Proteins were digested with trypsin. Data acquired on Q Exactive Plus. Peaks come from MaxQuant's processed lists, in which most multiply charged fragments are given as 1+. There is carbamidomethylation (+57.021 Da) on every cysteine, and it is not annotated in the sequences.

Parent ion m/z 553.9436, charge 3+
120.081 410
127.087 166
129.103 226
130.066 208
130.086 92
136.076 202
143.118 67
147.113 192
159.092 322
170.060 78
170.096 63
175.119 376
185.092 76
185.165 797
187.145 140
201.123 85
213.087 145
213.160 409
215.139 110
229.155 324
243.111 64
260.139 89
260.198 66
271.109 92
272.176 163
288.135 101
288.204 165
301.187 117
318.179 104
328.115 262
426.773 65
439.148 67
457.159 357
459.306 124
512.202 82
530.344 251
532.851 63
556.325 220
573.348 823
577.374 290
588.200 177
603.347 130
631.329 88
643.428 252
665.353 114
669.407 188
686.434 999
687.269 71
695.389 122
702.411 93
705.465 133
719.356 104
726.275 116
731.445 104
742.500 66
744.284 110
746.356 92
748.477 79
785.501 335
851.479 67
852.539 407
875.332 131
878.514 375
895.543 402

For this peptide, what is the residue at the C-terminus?
Arginine (R)

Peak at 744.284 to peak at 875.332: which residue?
The difference is 131.048, which corresponds to methionine (M), residue mass 131.040.

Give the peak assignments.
{"y_1": 175.119, "y_2": 288.204, "y_3": 459.306, "y_4": 573.348, "y_5": 686.434, "y_6": 785.501, "b_2": 288.135, "b_6": 744.284, "b_7": 875.332, "y_4-NH3": 556.325, "y_5-NH3": 669.407, "b_6-H2O": 726.275, "a_2": 260.139, "internal PDD": 328.115, "internal PDDE": 457.159, "internal PDDEM": 588.200, "internal PDDEMV": 687.269, "Imm-W": 159.092}

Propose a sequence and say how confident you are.
WTPDDEMVLNK[Carbamyl]LR - 90%

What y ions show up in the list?
y1, y2, y3, y4, y5 and y6.

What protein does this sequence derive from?
GTPase Era (era, A0ABD0BWJ8), residues 101 to 113; the same sequence is also encoded elsewhere (other genes: 1).

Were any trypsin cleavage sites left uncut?
It has none.

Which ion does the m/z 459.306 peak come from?
m/z 459.306 is assigned as y_3, that is, the last 3 residues (KLR), charge 1+.